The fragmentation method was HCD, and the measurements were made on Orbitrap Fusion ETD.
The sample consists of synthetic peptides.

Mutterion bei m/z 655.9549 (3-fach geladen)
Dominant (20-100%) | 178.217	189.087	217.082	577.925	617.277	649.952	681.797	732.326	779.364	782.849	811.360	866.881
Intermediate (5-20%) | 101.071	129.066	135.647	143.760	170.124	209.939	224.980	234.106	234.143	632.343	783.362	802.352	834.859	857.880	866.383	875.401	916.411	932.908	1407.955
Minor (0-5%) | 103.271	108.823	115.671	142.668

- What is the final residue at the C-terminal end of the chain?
  Lysine, symbol K.

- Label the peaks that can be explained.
  811.360 [y15++], 217.082 [b2+], 866.881 [b16++], 779.364 [y7+], 732.326 [y13++], 782.849 [y14++], 189.087 [a2+], 617.277 [y11++], 681.797 [y12++], 649.952 [precursor-H2O+++], 802.352 [b8-H2O+], 866.383 [y16-H2O++], 857.880 [b16-H2O++], 916.411 [y8+], 234.143 [y2+], 101.071 [imm. Q], 932.908 [y17++], 875.401 [y16++], 783.362 [y14++ isotope], 632.343 [y6+]

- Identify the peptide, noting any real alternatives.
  {"TDQGTTESTEHM(+15.99)GQNVSK": "confident"}